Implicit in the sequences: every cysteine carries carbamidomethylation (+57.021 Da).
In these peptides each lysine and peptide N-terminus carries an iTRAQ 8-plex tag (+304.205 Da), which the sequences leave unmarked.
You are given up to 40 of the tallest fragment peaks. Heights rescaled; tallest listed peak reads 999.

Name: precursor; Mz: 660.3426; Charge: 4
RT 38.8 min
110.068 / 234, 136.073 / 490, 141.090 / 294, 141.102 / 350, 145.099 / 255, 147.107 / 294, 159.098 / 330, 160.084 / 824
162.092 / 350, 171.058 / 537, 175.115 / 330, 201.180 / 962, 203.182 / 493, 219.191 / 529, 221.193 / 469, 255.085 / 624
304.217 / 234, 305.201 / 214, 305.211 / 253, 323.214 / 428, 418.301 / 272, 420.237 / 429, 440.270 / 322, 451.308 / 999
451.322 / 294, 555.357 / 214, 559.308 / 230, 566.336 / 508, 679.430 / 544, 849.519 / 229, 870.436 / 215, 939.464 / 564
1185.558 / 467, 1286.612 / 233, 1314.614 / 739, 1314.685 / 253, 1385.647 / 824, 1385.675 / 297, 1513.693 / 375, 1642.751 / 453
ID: DRYMSPMEAQEFGILDK (0.99)
Modified residues: only the fixed ones; Monoisotopic mass: 2637.3392 Da; Backbone bonds with an ion: 11 of 16; Protein's organism: Mus musculus; Precursor neutral mass: 2637.341 Da
Peak labels: 1385.647 is b9 | 1314.614 is b8 | 939.464 is b5-H2O | 679.430 is y3 | 566.336 is y2 | 136.073 is immonium Y | 1185.558 is b7 | 1642.751 is b11 | 420.237 is b1 | 1513.693 is b10 | 451.322 is y1 | 305.211 is tag ion | 1286.612 is a8 | 559.308 is b2-NH3 | 849.519 is y5 | 870.436 is b4

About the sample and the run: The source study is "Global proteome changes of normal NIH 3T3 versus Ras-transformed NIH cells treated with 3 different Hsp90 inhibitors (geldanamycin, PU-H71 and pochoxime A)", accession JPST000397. Origin (species): Mus musculus. Sample conditions: material: cultured fibroblast cells; time: 24 h treatment; medium: DMEM with 10% fetal bovine serum; mixed in run: normal NIH-3T3 and Ras-transformed NIH-3T3 cells treated with vehicle (DMSO), geldanamycin, PU-H71 or pochoxime A. The proteins had been digested by trypsin. Instrument | TripleTOF 5600.